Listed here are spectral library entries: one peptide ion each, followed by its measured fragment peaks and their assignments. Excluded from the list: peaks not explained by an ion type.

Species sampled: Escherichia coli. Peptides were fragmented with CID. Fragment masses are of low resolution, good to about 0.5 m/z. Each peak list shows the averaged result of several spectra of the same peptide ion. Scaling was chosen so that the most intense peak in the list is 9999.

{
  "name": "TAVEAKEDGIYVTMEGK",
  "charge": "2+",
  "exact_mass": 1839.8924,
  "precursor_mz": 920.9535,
  "peakList": [[1241.50, 9999, "y11"], [997.50, 8276, "y9"], [827.40, 7441, "y7"], [844.40, 6205, "b8"], [1242.50, 6069, "y11 13C"], [565.30, 6049, "y5"], [1112.50, 5488, "y10"], [1369.60, 4121, "y12"], [998.50, 4030, "y9 13C"], [721.10, 3527, "y13²⁺"], [1113.50, 3403, "y10 13C"], [1276.60, 3310, "b12"], [664.40, 3193, "y6"], [1440.70, 3191, "y13"], [1370.60, 2749, "y12 13C"], [828.40, 2717, "y7 13C"], [901.40, 2707, "b9"], [1014.40, 2685, "b10"], [845.40, 2536, "b8 13C"], [729.40, 2489, "b7"], [1441.60, 2170, "y13 13C"], [1277.60, 2130, "b12 13C"], [711.40, 2031, "b7-H2O"], [785.60, 1999, "y14²⁺"], [464.20, 1872, "y4"], [1223.50, 1821, "y11-H2O"], [1637.70, 1819, "b15"], [566.30, 1606, "y5 13C"], [1638.60, 1422, "b15 13C"], [1015.40, 1377, "b10 13C"], [315.20, 1339, "y3-H2O"], [472.20, 1335, "b5"], [685.30, 1307, "y12²⁺"], [730.40, 1058, "b7 13C"], [665.40, 1001, "y6 13C"], [600.20, 978, "b6"], [454.20, 977, "b5-H2O"], [1569.60, 975, "y14"]]
}
Estimated confidence: 0.99

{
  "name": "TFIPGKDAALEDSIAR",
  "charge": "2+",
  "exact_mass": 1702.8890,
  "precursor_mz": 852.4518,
  "peakList": [[672.10, 9999, "y13²⁺"], [1342.70, 2013, "y13"], [728.70, 1644, "y14²⁺"], [1343.70, 1274, "y13 13C"], [1060.50, 1031, "y10"], [446.30, 780, "y4"], [945.50, 764, "y9"], [803.50, 636, "y7"], [1061.60, 530, "y10 13C"], [663.10, 453, "y13-H2O²⁺"], [874.50, 449, "y8"], [690.40, 428, "y6"], [561.30, 376, "y5"], [946.50, 342, "y9 13C"], [1258.60, 261, "b12"], [804.50, 257, "y7 13C"], [830.60, 231, "b8"], [875.50, 185, "y8 13C"], [447.40, 160, "y4 13C"], [1259.60, 152, "b12 13C"], [691.40, 131, "y6 13C"], [562.40, 109, "y5 13C"]]
}
Estimated confidence: 0.99

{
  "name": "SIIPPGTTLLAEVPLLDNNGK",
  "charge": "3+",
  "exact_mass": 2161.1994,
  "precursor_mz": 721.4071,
  "peakList": [[925.20, 9999, "y18²⁺"], [870.50, 5639, "y8"], [981.90, 3257, "y19²⁺"], [871.40, 2447, "y8 13C"], [435.80, 1838, "y8²⁺"], [808.80, 1130, "b16²⁺"], [647.10, 1075, "b13²⁺"], [916.30, 1012, "y18-H2O²⁺ or y18-NH3²⁺"], [1193.50, 904, "b12"], [1292.60, 854, "b13"], [547.10, 848, "y5"], [660.30, 811, "y6"], [880.50, 808, "b9"], [1293.60, 637, "b13 13C"], [1194.50, 625, "b12 13C"], [314.30, 560, "b3"], [993.50, 506, "b10"], [773.50, 365, "y7"], [881.50, 359, "b9 13C"], [969.60, 296, "y9"], [1169.70, 186, "y11"]]
}
Estimated confidence: 0.99

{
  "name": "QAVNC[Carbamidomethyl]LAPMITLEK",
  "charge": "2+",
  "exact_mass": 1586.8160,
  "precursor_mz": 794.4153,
  "peakList": [[831.30, 9999, "y7"], [902.30, 6025, "y8"], [1015.60, 2934, "y9"], [1289.50, 2447, "y11"], [740.30, 2278, "b7-NH3"], [556.20, 1936, "b5-NH3"], [739.20, 1171, "b7-H2O"], [490.10, 1106, "y4"], [1175.50, 1029, "y10"], [1016.60, 968, "y9 13C"], [757.30, 753, "b7"], [741.40, 745, "b7-NH3 13C"], [1388.60, 702, "y12"], [1290.60, 664, "y11 13C"], [1098.50, 636, "b10"], [1176.60, 517, "y10 13C"], [1389.70, 445, "y12 13C"], [1081.50, 347, "b10-NH3"], [573.20, 269, "b5"], [557.30, 256, "b5-NH3 13C"], [1423.60, 234, "b13-H2O"], [1295.60, 232, "b12-NH3"]]
}
Estimated confidence: 0.99